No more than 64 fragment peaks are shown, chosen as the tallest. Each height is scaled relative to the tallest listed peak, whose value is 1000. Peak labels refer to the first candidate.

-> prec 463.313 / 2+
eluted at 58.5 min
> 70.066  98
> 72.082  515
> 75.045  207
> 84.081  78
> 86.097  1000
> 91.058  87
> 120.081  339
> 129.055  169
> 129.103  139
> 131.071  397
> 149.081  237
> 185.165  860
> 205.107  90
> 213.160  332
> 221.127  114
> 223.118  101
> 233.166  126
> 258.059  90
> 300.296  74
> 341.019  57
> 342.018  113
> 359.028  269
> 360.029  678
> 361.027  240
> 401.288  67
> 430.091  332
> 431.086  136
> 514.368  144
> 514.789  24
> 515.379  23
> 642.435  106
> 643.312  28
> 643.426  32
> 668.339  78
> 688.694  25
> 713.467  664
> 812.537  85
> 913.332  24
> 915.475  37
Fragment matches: y3 401.288; y4 514.368; y5 642.435; y6 713.467; y7 812.537; b2 213.160; a2 185.165; imm V 72.082; imm L/I 86.097
Best hit: LVAQLLIR (0.99)
Modifications: none
Protein's organism: Plasmodium falciparum
Observed mass: 924.611 Da
Order taken from the database: L6-R8

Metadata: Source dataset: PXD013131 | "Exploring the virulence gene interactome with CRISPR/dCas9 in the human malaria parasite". The sample was sourced from Plasmodium falciparum 3D7. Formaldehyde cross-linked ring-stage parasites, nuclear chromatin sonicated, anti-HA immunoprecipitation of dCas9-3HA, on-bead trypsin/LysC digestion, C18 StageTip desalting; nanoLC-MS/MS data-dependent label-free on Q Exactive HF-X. Experimental condition: strain: 3D7. Cleavage enzyme: trypsin. Data were collected with HCD fragmentation on Q Exactive HF-X.